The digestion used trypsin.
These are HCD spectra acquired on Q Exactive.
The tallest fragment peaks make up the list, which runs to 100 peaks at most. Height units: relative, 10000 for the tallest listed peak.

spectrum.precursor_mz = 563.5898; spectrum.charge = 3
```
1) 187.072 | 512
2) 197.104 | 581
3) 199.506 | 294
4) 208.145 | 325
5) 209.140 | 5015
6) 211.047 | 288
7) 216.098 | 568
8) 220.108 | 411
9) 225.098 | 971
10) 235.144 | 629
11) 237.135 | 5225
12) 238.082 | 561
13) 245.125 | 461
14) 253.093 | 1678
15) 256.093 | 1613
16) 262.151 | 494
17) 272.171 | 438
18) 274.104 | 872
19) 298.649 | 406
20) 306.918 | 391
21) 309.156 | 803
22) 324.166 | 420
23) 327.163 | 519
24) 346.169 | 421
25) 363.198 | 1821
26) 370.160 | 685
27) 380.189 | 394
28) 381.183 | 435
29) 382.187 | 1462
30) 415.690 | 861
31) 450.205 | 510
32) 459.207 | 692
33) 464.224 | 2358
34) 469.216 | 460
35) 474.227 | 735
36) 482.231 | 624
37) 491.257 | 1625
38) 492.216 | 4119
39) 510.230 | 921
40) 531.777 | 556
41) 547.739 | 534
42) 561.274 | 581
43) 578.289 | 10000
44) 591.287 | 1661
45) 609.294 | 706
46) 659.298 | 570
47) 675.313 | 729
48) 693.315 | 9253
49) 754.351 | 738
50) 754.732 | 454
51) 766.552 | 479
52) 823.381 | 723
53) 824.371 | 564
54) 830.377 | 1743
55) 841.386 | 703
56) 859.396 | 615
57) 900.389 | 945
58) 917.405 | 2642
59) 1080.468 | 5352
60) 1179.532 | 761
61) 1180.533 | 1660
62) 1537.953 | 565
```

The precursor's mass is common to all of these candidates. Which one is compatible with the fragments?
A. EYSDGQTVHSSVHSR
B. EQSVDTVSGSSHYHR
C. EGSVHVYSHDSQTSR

C, which is EGSVHVYSHDSQTSR. How many b and y ions does each candidate match? 1 for A, 0 for B and 16 for C.

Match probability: 90%
Interpreted peaks: 187.072 = b2, 197.104 = internal SH-CO, 209.140 = internal VH-CO, 216.098 = internal SQ, 225.098 = internal SH, 237.135 = internal VH, 245.125 = y2-NH3, 253.093 = internal HD, 256.093 = b3-H2O, 262.151 = y2, 274.104 = b3, 324.166 = internal SVH, 346.169 = y3-NH3, 363.198 = y3, 415.690 = y7²⁺, 450.205 = y8-H2O²⁺, 459.207 = y8²⁺, 474.227 = y4-NH3, 491.257 = y4, 492.216 = b5-H2O, 510.230 = b5, 578.289 = y5, 591.287 = b6-H2O, 609.294 = b6, 693.315 = y6, 754.351 = b7-H2O, 830.377 = y7, 841.386 = b8-H2O, 859.396 = b8, 900.389 = y8-NH3, 917.405 = y8, 1080.468 = y9, 1179.532 = y10